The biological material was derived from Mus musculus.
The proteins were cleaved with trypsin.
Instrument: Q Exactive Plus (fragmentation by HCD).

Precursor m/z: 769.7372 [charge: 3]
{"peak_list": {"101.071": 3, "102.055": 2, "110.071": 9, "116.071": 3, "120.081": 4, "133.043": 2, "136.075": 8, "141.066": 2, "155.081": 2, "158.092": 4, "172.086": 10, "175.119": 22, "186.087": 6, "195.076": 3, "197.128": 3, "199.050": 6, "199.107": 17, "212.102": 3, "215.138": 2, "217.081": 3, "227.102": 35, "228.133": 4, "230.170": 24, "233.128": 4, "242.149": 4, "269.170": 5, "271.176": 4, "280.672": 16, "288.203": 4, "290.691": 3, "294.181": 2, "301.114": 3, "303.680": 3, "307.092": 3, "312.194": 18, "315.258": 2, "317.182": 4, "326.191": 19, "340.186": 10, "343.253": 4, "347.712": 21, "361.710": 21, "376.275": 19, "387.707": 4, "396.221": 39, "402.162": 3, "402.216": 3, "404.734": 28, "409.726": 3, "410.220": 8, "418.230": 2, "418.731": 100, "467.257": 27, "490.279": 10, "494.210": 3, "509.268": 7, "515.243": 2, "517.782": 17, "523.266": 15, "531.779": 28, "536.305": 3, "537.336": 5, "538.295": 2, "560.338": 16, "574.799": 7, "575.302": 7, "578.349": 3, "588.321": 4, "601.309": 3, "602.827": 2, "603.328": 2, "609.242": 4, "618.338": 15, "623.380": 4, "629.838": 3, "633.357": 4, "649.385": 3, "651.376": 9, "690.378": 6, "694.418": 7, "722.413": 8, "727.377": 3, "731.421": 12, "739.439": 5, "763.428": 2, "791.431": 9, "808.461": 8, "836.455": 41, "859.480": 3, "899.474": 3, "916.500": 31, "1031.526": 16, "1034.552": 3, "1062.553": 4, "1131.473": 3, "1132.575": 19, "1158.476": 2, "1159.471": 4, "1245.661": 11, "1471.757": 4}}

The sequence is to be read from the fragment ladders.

Precursor: m/z 769.7372; charge: 3+; neutral mass: 2306.190 Da.

With water plus a proton (19.018) as the starting point, the y ladder from the C-terminus reads:
y1 175.119: +156.101 = R
y2 288.203: +113.084 = L/I
y4 490.279: +202.076 = a gap (could be A + M, or D + S, or T + T, in either order)
y5 618.338: +128.059 = Q
y6 731.421: +113.083 = L/I
y7 859.480: +128.059 = Q
y8 916.500: +57.020 = G
y9 1031.526: +115.026 = D
y10 1132.575: +101.049 = T
y11 1245.661: +113.086 = L/I
y13 1471.757: +226.096 = a gap (could be E + P, in either order)
From the final y ion to the full peptide (MH+): 835.44 = a gap of unknown composition

Starting from a proton (1.007), the b series reads from the N-terminus:
b1 343.253: +342.246 = L/I with the terminal +229.16
b2 537.336: +194.083 = H(+57.02)
b3 651.376: +114.040 = N
b4 722.413: +71.037 = A
b5 836.455: +114.042 = N
b7 1062.553: +226.098 = a gap (could be E + P, in either order)

So far the sequence reads (tmt)-LH(cam)NAN<gap 226.098>LTDGQLQ<gap 202.076>LR, with masses in place of the unread parts. I and L are not distinguished.

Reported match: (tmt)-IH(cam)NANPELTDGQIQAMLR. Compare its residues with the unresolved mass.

PE accounts for the 226.098 gap (calc. 226.095).
AM accounts for the 202.076 gap (calc. 202.078).
Whole peptide: calculated 2306.200 Da, measured 2306.190.

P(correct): 90%
Ion assignments:
* 175.12 = y1
* 288.20 = y2
* 490.28 = y4
* 618.34 = y5
* 731.42 = y6
* 859.48 = y7
* 916.50 = y8
* 1031.53 = y9
* 1132.58 = y10
* 1245.66 = y11
* 1471.76 = y13
* 343.25 = b1
* 537.34 = b2
* 269.17 = b2++
* 651.38 = b3
* 326.19 = b3++
* 722.41 = b4
* 361.71 = b4++
* 836.46 = b5
* 418.73 = b5++
* 467.26 = b6++
* 1062.55 = b7
* 531.78 = b7++
* 588.32 = b8++
* 158.09 = y1-NH3
* 271.18 = y2-NH3
* 402.22 = y3-NH3
* 601.31 = y5-NH3
* 899.47 = y8-NH3
* 727.38 = y13-H2O++
* 317.18 = b3-H2O++
* 409.73 = b5-H2O++
* 410.22 = b5-NH3++
* 523.27 = b7-NH3++
* 629.84 = b9-H2O++
* 315.26 = a1
* 623.38 = a3
* 694.42 = a4
* 808.46 = a5
* 1034.55 = a7
* 186.09 = NA internal
* 197.13 = LT-H2O internal
* 199.11 = PE-CO internal
* 212.10 = NP internal
* 215.14 = LT internal
* 217.08 = TD internal
* 227.10 = PE internal
* 242.15 = QI internal
* 301.11 = DGQ internal
* 340.19 = PEL internal
* 402.16 = TDGQ internal
* 494.21 = H(cam)NAN internal
* 101.07 = imm. Q
* 102.06 = imm. E
* 110.07 = imm. H
* 230.17 = tag ion